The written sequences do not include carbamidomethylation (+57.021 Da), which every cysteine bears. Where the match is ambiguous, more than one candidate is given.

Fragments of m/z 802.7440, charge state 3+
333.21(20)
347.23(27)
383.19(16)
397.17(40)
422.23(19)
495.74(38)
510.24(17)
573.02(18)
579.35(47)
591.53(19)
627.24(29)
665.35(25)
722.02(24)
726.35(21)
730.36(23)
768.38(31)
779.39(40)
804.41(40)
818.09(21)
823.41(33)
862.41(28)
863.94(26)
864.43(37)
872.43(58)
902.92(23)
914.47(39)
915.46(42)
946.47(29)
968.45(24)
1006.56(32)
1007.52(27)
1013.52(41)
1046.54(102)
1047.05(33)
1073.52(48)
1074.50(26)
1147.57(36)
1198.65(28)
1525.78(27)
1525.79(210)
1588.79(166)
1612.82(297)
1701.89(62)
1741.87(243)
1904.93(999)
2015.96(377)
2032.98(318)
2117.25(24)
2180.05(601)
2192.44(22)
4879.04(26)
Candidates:
  LLFQYESPETGKVYGDVSVFK, confident
Formula: C113H168N24O34 | Precursor mass error: -2.2 ppm | Share of listed intensity explained: 70% | Backbone bonds with an ion: 10 of 20 | Protein: Uncharacterized protein (SAMN05444388_110132, A0A1M5STU7) | Protein positions: 89-109 | Organism: Flavobacterium johnsoniae | Observed mass: 2405.210 Da | Order taken from the database: P8-T10, G11-K12, Y14-D16, V17-K21
Annotation: 579.35 [y5]; 914.47 [y8]; 1013.52 [y9]; 1198.65 [y11]; 1525.79 [y14]; 1612.82 [y15]; 1741.87 [y16]; 1904.93 [y17]; 2032.98 [y18]; 2180.05 [y19]; 2015.96 [y18-NH3]; 915.46 [y8 isotope]

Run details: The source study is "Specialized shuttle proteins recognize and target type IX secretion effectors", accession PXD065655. The origin of the sample is Flavobacterium johnsoniae. Experimental condition: strain: CJ1827 (streptomycin-resistant derivative of ATCC 17061); material: cell lysate; medium: Casitone Yeast Extract (CYE); extract: anti-GFP co-immunoprecipitation after DSSO cross-linking. Digestion of the proteins employed trypsin. Tandem mass spectra were obtained on Q Exactive Plus. Charge deconvolution was applied to those fragments whose charge was readable.